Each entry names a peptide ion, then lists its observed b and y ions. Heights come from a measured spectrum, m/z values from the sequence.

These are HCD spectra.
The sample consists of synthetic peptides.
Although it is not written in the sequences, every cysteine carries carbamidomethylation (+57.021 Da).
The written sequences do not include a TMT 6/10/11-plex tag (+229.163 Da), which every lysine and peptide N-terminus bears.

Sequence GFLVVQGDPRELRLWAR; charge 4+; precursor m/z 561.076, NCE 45
175.119 / 37 y1
246.156 / 10 y2
272.173 / 2 y6^3
273.163 / 1 y4^2
287.192 / 17 b1
351.214 / 2 y5^2
367.221 / 3 y8^3
399.572 / 100 y9^3
407.756 / 35 y6^2
432.235 / 20 y3
434.260 / 72 b2
472.277 / 11 y7^2
532.630 / 1 y13^3
545.319 / 18 y4
547.344 / 80 b3
598.854 / 20 y9^2
646.413 / 36 b4
652.371 / 1 y16^3
745.481 / 8 b5
873.540 / 2 b6
1045.588 / 6 b8

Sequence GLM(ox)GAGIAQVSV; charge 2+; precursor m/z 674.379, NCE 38
118.086 / 3 y1
205.118 / 21 y2
287.192 / 1 b1
304.187 / 3 y3
400.276 / 4 b2
547.311 / 6 b3
604.333 / 13 b4
675.370 / 24 b5
732.391 / 100 b6
845.475 / 35 b7
916.512 / 26 b8
1044.571 / 16 b9

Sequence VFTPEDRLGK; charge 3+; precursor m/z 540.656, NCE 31
273.694 / 1 y3^2
329.239 / 12 b1
351.745 / 48 y4^2
376.276 / 3 y1
409.258 / 100 y5^2
433.297 / 20 y2
476.307 / 7 b2
522.306 / 7 y7^2
537.793 / 13 b7^2
546.381 / 17 y3
572.830 / 5 y8^2
577.355 / 20 b3
594.335 / 1 b8^2
622.845 / 1 b9^2
646.364 / 25 y9^2
803.450 / 39 b5
918.477 / 17 b6

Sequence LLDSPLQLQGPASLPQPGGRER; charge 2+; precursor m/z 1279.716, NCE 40
175.119 / 21 y1
304.162 / 7 y2
343.254 / 48 b1
456.338 / 19 b2
571.365 / 100 b3
658.397 / 31 b4
671.358 / 12 y6
755.450 / 6 b5
799.417 / 4 y7
845.953 / 3 y16^2
868.534 / 16 b6
896.470 / 14 y8
951.021 / 7 y18^2
994.537 / 48 y19^2
996.593 / 28 b7
1109.677 / 11 b8
1237.735 / 9 b9
1264.676 / 5 y12
1321.697 / 6 y13